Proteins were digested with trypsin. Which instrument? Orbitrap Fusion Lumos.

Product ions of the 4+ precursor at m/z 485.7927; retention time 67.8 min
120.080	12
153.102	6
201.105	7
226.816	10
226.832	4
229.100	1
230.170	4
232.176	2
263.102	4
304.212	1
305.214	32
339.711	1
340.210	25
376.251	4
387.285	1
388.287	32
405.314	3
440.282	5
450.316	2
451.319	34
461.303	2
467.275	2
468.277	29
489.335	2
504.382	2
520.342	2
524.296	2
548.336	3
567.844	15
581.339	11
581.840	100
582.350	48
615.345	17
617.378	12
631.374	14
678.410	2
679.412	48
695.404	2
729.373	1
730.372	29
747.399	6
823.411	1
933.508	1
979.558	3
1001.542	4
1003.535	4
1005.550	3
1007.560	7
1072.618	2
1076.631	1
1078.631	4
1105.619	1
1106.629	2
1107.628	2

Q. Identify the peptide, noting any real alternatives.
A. [TMTpro]-YFDK[TMTpro]VPMK[TMTpro] (prob. 0.99)

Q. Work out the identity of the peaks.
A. [(120.080, "Imm-F"), (201.105, "internal PM-CO"), (229.100, "internal PM"), (263.102, "internal FD"), (305.214, "whole tag"), (340.210, "y(3)^2"), (440.282, "a(1)"), (451.319, "y(1)"), (468.277, "b(1)"), (520.342, "internal DK[TMTpro]-CO"), (548.336, "internal DK[TMTpro]"), (581.840, "b(4)^2"), (615.345, "b(2)"), (631.374, "b(5)^2"), (679.412, "y(3)"), (695.404, "internal FDK[TMTpro]"), (730.372, "b(3)")]

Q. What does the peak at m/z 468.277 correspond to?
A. The peak at m/z 468.277 is assigned to b(1), which represents the first residue (Y), charge 1+.

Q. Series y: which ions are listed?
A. y1 and y3.

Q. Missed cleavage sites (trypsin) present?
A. 1 in total, after K4.